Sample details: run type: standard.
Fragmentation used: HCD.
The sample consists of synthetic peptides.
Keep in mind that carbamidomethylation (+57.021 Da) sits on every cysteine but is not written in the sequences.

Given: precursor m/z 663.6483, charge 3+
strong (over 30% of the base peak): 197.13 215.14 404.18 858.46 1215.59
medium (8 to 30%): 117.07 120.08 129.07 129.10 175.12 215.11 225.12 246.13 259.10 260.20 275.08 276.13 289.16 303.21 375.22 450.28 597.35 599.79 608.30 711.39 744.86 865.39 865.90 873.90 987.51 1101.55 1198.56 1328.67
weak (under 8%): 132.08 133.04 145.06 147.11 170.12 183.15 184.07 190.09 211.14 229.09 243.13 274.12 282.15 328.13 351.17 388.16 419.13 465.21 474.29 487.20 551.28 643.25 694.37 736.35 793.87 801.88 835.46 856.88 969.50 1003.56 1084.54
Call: EIGSNCLNNEFNFFKR
Certainty: near certain
Lower-ranked matches: none found
Mods: only the fixed ones
Error: +1.0 ppm
Explained intensity: 67%
Measured neutral mass: 1987.923 Da
Residues whose order the peaks leave open: E1-I2, G3-S4
Peaks accounted for:
215.14,a2
858.46,y6
1215.59,y9
711.39,y5
175.12,y1
120.08,F immonium
225.12,b2-H2O
1101.55,y8
987.51,y7
608.30,y9^2+
597.35,y4
450.28,y3
246.13,int CL-CO
1198.56,y9-NH3
873.90,y14^2+
1328.67,y10
275.08,int NC
117.07,int GS-CO
744.86,y11^2+
865.39,y14-NH3^2+
259.10,int GSN
303.21,y2
599.79,y9-NH3^2+
133.04,C(cam) immonium
736.35,y11-NH3^2+
643.25,b6-H2O
388.16,int NCL
243.13,b2
694.37,y5-NH3
419.13,int GSNC
274.12,int CL
801.88,y12^2+
282.15,b3-H2O
229.09,int NN
551.28,y8^2+
969.50,y7-H2O
145.06,int GS